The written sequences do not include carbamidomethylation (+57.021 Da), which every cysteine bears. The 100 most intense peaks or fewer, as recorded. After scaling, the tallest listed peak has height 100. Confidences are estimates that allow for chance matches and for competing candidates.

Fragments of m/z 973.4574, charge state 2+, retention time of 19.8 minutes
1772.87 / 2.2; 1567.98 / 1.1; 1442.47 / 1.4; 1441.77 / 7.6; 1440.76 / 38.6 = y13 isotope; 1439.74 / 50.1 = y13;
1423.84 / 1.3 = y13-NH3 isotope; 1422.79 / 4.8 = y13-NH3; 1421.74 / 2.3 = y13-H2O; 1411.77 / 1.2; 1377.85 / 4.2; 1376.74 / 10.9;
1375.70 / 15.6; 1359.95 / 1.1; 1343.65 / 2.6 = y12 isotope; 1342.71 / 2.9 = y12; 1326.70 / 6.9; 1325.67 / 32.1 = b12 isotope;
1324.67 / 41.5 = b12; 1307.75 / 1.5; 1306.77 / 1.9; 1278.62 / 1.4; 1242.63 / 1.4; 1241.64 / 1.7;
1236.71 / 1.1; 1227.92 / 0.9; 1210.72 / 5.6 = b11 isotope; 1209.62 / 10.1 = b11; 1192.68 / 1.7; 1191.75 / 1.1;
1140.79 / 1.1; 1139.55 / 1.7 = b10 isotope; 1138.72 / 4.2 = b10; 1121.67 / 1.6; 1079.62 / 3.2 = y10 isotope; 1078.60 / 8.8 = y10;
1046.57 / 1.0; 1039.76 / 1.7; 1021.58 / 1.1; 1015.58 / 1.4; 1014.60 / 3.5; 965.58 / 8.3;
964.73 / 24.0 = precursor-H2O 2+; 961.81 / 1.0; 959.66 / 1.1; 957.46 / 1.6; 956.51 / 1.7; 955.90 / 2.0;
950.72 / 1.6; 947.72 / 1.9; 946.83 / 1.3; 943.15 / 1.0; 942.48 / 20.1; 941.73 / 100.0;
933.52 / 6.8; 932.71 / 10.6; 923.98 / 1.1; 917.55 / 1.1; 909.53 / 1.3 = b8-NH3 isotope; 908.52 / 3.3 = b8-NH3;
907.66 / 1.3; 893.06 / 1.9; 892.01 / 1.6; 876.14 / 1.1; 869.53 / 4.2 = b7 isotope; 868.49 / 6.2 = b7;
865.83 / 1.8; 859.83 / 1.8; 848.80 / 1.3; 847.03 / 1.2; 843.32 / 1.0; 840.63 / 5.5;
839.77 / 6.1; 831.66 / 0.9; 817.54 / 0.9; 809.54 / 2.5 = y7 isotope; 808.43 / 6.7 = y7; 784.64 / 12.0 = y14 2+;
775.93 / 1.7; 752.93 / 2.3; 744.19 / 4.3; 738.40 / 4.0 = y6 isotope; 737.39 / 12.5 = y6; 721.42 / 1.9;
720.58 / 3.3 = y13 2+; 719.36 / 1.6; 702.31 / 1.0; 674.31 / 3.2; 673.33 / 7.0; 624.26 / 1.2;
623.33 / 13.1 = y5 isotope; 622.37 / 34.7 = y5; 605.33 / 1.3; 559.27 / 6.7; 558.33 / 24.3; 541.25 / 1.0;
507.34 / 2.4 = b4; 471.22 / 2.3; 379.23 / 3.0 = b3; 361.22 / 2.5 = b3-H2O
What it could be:
- YSQKPTYGNVAN(+0.98)SM(+15.99)NVR: near certain
Chemical formula: C82H128N24O29S
Calculated mass: 1944.9000 Da
Error: +0.1 ppm
Explained intensity: 52%
Bond coverage: 7 of 16
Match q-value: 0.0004
Protein match: Proline betaine:corrinoid methyltransferase (mtpB, P0DX09)
Position in protein: 161-177
Precursor neutral mass: 1944.900 Da
Order not shown by the fragments: Y1-Q3, T6-Y7, G8-V10, S13-R17

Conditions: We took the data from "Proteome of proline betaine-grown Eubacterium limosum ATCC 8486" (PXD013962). Sample species: Eubacterium limosum. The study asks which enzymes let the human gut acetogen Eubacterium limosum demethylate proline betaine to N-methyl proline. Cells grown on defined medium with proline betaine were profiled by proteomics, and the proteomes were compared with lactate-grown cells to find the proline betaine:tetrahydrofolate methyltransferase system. Sample details: strain: ATCC 8486; material: cells; medium: defined medium with 50 mM proline betaine; treatment: growth substrate proline betaine. Proteins were cut into peptides with trypsin. Recorded on Orbitrap Fusion. Fragment tolerance: 0.5 m/z.